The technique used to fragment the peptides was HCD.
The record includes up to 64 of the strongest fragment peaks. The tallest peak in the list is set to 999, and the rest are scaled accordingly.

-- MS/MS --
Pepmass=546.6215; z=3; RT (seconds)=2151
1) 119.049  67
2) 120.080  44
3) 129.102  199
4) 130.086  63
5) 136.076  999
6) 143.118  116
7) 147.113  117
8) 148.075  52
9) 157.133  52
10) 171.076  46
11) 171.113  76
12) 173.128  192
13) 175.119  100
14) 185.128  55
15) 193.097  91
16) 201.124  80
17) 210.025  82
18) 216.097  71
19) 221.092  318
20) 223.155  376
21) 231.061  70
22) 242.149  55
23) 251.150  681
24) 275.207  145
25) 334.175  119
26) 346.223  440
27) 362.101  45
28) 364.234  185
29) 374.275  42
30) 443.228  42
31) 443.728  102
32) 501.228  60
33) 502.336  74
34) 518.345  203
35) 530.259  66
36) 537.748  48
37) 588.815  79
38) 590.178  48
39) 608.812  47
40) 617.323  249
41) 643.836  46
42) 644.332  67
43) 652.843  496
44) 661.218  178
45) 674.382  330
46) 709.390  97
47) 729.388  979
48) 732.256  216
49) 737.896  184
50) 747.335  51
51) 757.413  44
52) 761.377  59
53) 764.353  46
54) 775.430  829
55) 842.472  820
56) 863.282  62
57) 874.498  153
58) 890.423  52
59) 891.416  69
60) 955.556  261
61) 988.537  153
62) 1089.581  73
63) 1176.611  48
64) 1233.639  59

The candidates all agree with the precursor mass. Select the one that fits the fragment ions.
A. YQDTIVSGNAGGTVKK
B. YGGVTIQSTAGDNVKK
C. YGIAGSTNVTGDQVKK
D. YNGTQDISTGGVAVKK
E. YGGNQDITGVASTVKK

YGIAGSTNVTGDQVKK, listed as C. Matched b and y fragment ions: 4 for A, 6 for B, 19 for C, 4 for D and 6 for E.

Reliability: near certain, 99%
Annotation: 136.076 [immonium Y], 729.388 [y15-NH3^2], 775.430 [y7], 652.843 [y13^2], 674.382 [y6], 221.092 [b2], 617.323 [y12^2], 129.102 [y1-H2O], 173.128 [VT-CO internal], 737.896 [y15^2], 874.498 [y8], 988.537 [y9], 275.207 [y2], 334.175 [b3], 147.113 [y1], 143.118 [GI-CO internal], 709.390 [y14^2], 193.097 [a2], 201.124 [VT internal], 588.815 [y11^2], 171.113 [GI internal], 502.336 [y4], 1089.581 [y10], 216.097 [TN internal], 644.332 [y13-NH3^2], 130.086 [y1-NH3], 1233.639 [y12], 242.149 [GIA internal], 185.128 [IA internal], 157.133 [IA-CO internal], 747.335 [b8-NH3], 1176.611 [y11], 608.812 [y12-NH3^2], 764.353 [b8], 643.836 [y13-H2O^2], 757.413 [y7-H2O], 374.275 [y3]